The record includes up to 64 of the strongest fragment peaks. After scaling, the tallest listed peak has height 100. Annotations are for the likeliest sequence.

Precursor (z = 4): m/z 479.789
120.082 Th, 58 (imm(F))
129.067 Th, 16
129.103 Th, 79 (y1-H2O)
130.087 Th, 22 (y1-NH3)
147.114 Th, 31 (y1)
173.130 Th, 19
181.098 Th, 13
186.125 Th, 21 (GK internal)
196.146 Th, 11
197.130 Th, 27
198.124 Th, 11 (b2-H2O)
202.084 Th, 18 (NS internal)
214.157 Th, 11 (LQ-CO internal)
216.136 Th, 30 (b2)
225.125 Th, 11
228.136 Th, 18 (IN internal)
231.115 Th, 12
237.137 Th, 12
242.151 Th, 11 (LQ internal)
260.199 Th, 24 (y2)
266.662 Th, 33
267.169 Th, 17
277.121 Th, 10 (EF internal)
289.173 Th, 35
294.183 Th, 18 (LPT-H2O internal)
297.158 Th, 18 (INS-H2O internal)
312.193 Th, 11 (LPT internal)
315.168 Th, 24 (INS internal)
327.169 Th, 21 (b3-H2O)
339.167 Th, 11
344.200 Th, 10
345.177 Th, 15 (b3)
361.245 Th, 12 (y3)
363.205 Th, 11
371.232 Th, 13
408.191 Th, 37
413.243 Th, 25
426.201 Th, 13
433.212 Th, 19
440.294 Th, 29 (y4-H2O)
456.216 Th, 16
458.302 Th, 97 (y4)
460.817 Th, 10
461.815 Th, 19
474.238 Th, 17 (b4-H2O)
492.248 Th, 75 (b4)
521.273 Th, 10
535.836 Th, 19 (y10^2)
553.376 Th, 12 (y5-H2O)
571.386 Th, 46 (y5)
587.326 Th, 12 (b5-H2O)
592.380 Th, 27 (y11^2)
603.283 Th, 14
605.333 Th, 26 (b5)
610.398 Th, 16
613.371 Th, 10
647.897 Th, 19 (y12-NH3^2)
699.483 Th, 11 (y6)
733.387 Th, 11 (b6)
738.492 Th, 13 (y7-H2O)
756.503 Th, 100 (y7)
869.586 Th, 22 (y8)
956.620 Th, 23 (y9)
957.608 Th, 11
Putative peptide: SKEFLQINSLGKLPTLK, high
Modifications: none
Calculated monoisotopic mass: 1915.1142 Da
Share of listed intensity explained: 69%
Backbone bonds with an ion: 15 of 16
Order taken from the database: S1-K2

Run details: Material from Homo sapiens was analysed. Proteins were cut into peptides with trypsin. Fragmentation type: HCD.